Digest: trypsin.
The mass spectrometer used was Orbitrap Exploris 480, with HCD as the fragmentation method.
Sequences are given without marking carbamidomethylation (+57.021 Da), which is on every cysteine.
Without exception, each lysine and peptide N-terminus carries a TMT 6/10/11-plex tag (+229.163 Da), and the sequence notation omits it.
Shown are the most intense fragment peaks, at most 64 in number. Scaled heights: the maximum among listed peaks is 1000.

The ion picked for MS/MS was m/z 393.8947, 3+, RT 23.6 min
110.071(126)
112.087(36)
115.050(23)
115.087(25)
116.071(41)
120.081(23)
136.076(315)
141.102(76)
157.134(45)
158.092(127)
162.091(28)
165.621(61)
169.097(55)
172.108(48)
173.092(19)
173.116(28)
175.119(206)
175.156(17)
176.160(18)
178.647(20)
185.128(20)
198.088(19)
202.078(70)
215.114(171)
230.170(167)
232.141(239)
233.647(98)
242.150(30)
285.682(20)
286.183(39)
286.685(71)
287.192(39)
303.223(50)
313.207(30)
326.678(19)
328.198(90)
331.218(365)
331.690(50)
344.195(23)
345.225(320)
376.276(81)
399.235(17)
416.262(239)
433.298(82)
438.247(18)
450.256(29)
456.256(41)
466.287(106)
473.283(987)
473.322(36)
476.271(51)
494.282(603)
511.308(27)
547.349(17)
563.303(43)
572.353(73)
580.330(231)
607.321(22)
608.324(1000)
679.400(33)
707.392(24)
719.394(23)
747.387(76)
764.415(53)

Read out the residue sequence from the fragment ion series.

A neutral mass of 1178.662 Da follows from the precursor at m/z 393.8947 with charge 3+.

y ions: C-terminus first, starting mass water plus a proton (19.018):
y1 175.119: +156.101 = R
y2 232.141: +57.022 = G
y3 345.225: +113.084 = L/I
y4 416.262: +71.037 = A
y5 473.283: +57.021 = G
y6 572.353: +99.070 = V
Step from the final y ion to the whole peptide (MH+): 607.32 = an unread stretch

From the N-terminus, the b series, with one proton (1.007) as its origin:
b1 331.218: +330.211 = T with the terminal +229.16
b2 494.282: +163.064 = Y
b3 608.324: +114.042 = N
b4 707.392: +99.068 = V
b5 764.415: +57.023 = G

With a calculated mass of 1178.661 Da, TYNVGALGR is the matched peptide. The masses do not tell L from I, so that choice is not read from the ladders.

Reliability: 0.99
Identified fragments: 175.119 y1+, 232.141 y2+, 345.225 y3+, 173.116 y3++, 416.262 y4+, 473.283 y5+, 572.353 y6+, 331.218 b1+, 494.282 b2+, 608.324 b3+, 707.392 b4+, 764.415 b5+, 158.092 y1-NH3+, 215.114 y2-NH3+, 328.198 y3-NH3+, 399.235 y4-NH3+, 456.256 y5-NH3+, 476.271 b2-H2O+, 747.387 b5-NH3+, 303.223 a1+, 466.287 a2+, 580.330 a3+, 679.400 a4+, 157.134 internal-AL-CO, 185.128 internal-AL, 242.150 internal-GAL, 112.087 immonium R-NH3, 136.076 immonium Y, 230.170 intact tag